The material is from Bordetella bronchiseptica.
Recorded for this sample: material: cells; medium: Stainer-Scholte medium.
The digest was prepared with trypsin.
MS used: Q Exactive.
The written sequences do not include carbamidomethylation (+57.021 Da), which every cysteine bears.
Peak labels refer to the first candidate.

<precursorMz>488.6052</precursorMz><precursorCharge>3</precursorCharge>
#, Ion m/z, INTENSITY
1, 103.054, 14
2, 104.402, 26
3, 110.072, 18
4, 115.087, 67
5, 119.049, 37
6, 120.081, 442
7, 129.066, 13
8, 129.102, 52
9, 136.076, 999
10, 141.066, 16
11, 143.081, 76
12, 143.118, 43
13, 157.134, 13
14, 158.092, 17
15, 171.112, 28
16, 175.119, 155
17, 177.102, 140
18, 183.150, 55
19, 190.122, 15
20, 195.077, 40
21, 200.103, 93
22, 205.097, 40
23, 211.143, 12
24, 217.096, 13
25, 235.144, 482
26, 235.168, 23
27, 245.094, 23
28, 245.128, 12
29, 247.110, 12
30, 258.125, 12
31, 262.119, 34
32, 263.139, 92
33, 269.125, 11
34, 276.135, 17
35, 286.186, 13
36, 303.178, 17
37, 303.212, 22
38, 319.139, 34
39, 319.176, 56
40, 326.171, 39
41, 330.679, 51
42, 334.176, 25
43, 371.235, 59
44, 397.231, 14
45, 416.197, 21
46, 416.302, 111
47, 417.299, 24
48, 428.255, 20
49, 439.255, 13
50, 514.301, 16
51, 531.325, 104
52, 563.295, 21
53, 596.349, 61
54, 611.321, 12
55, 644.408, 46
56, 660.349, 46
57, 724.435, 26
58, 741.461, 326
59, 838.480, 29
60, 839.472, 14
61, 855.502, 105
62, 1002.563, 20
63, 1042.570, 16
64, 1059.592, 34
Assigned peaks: y1+ 175.119; y2+ 303.212; y3+ 416.302; y4+ 531.325; y5+ 644.408; y6+ 741.461; y6++ 371.235; y7+ 855.502; y7++ 428.255; y8+ 1002.563; y9+ 1059.592; b2+ 263.139; b3+ 334.176; y1-NH3+ 158.092; y2-NH3+ 286.186; y4-NH3+ 514.301; y6-NH3+ 724.435; y7-NH3+ 838.480; y9-NH3+ 1042.570; b2-H2O+ 245.128; a2+ 235.144; int. AA-CO 115.087; int. AG 129.066; int. AA 143.081; int. VA-CO 143.118; int. VA 171.112; int. GF-CO 177.102; int. PI-CO 183.150; int. AAG 200.103; int. GF 205.097; int. PI 211.143; int. FN 262.119; int. AGF 276.135; int. GFN 319.139; int. PID 326.171; int. PIDL 439.255; immonium F 120.081; immonium Y 136.076
Best hit: YVAAGFNPIDLKR
Estimated confidence: firm
Modifications: none; Explained intensity: 85%; Backbone bonds with an ion: 11 of 12; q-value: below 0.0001; Species: Bordetella bronchiseptica; Observed mass: 1462.794 Da